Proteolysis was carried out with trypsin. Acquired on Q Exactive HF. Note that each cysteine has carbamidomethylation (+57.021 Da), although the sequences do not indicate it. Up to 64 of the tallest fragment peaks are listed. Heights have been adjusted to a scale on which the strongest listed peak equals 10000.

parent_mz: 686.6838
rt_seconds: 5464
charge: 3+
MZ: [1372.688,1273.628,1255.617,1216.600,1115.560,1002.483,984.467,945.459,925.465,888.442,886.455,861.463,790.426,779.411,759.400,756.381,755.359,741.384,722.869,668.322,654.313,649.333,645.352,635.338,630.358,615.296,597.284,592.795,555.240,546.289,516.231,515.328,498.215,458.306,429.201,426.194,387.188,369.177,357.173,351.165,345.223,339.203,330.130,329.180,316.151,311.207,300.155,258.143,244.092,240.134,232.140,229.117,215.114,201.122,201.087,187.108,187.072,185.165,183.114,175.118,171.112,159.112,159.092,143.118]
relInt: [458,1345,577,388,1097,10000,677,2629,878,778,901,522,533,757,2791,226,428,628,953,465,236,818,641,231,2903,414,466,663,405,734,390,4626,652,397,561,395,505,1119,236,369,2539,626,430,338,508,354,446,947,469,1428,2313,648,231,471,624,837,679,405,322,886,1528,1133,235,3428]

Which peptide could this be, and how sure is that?
GISVEAEVGTIGGEEDGIIGR
Estimated confidence: 95%

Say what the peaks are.
a2	143.118
int. SV-CO	159.112
b2	171.112
y1	175.118
int. IS-H2O	183.114
int. GE	187.072
int. SV	187.108
int. EA	201.087
int. IS	201.122
y2-NH3	215.114
int. VE	229.117
y2	232.140
b3-H2O	240.134
int. GGE	244.092
b3	258.143
int. VEA	300.155
int. SVE	316.151
int. GTIG	329.180
int. EAE	330.130
b4-H2O	339.203
y3	345.223
int. AEVG	357.173
int. SVEA	387.188
y4	458.306
y5	515.328
y6	630.358
b7-H2O	668.322
y7-H2O	741.384
y7	759.400
y8	888.442
b10-H2O	925.465
y9	945.459
y10-H2O	984.467
y10	1002.483
y11	1115.560
y12	1216.600
y13-H2O	1255.617
y13	1273.628
y14	1372.688

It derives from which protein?
Fructose-bisphosphate aldolase (fba, Q9ZES7), residues 30 to 50.

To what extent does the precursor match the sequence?
From the calculated m/z, 686.6832, an error of +0.9 ppm follows.

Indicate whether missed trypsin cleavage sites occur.
No.

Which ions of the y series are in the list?
y1, y2, y3, y4, y5, y6, y7, y8, y9, y10, y11, y12, y13 and y14.